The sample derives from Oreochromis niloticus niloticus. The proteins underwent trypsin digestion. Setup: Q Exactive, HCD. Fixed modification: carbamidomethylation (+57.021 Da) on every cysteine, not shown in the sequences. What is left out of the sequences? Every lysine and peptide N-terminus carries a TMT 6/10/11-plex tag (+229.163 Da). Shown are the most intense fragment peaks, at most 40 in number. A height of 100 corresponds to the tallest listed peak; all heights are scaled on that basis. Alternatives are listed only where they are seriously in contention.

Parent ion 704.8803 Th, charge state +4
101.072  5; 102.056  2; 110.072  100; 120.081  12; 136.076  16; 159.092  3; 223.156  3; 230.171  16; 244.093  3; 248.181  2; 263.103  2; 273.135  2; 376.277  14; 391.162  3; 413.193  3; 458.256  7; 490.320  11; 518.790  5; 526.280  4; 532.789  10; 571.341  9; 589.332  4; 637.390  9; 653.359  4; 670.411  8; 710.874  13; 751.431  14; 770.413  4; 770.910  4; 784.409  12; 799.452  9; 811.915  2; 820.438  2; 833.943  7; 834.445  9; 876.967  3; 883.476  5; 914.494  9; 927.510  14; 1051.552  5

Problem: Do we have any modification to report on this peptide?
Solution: No reportable modification.

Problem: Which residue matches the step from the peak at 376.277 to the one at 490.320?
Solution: Peak-to-peak difference 114.043; matches asparagine (N), residue mass 114.043.

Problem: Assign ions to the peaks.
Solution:
H immonium: 110.072
Y immonium: 136.076
whole tag: 230.171
y1: 376.277
y4: 751.431
b6: 927.510
b10^2: 710.874
F immonium: 120.081
b11^2: 784.409
y2: 490.320
b7^2: 532.789
b5: 799.452
y3: 637.390
b12^2 iso1: 834.445
y5: 914.494
b3: 571.341
b4: 670.411
b12^2: 833.943
b2: 458.256
y6: 1051.552
b13^2: 883.476
Q immonium: 101.072
b8^2: 589.332
y6^2: 526.280
b9^2: 653.359
internal-QDF: 391.162
y12^2: 876.967
internal-QD: 244.093
E immonium: 102.056
internal-DF: 263.103
y11-17^2: 811.915

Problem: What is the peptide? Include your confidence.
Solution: NNLVEQHIQDFVVHYNFNK, probability 99%

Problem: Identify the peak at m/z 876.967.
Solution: Identity of m/z 876.967: y12^2 - the last 12 residues (IQDFVVHYNFNK), charge 2+.

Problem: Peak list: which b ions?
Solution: b2, b3, b4, b5, b6, b7, b8, b9, b10, b11, b12 and b13.

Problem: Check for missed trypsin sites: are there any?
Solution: No site was missed.

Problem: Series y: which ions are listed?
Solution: y1, y2, y3, y4, y5, y6 and y12.